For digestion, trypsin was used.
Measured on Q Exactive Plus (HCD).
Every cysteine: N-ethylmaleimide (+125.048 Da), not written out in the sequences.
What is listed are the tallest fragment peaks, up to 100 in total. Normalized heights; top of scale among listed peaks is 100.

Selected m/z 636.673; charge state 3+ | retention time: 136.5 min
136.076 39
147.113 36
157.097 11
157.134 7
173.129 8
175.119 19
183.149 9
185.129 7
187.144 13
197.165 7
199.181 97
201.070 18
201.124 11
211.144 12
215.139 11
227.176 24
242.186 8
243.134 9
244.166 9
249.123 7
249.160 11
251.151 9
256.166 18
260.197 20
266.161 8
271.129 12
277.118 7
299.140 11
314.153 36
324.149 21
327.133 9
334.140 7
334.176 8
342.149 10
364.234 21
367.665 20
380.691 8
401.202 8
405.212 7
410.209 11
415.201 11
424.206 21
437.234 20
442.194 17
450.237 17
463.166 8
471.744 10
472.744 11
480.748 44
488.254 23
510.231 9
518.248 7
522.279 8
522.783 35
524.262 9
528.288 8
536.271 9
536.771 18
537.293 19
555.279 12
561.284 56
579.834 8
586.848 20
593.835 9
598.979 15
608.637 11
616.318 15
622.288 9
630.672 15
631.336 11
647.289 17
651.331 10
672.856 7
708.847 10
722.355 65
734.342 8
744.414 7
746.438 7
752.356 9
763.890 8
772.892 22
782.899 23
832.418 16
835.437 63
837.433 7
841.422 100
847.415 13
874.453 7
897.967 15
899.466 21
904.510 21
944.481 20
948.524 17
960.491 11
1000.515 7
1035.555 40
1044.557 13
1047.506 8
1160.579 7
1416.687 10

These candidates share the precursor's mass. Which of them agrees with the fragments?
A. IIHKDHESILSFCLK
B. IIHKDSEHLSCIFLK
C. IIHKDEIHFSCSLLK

A. Ion matches (b and y): 21 for A, 15 for B and 11 for C.

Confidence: firm, 99%
Ions assigned: 147.113: y1, 173.129: internal-SI-CO, 199.181: a2, 201.124: internal-SI, 227.176: b2, 242.186: y2-H2O, 251.151: internal-IH, 260.197: y2, 266.161: internal-HK, 314.153: internal-CL-CO, 342.149: internal-CL, 364.234: b3, 437.234: b7 2+, 463.166: internal-SFC, 471.744: b8-H2O 2+, 480.748: b8 2+, 488.254: y3, 510.231: internal-KDHE, 518.248: internal-HKDH, 528.288: b9-H2O 2+, 537.293: b9 2+, 561.284: y13 3+, 593.835: b10 2+, 598.979: y14 3+, 630.672: precursor-H2O 3+, 651.331: y10 2+, 708.847: y11 2+, 722.355: y5, 744.414: b6, 763.890: y12-H2O 2+, 772.892: y12 2+, 832.418: y13-H2O 2+, 835.437: y6, 841.422: y13 2+, 897.967: y14 2+, 948.524: y7, 960.491: b8, 1035.555: y8, 1416.687: y11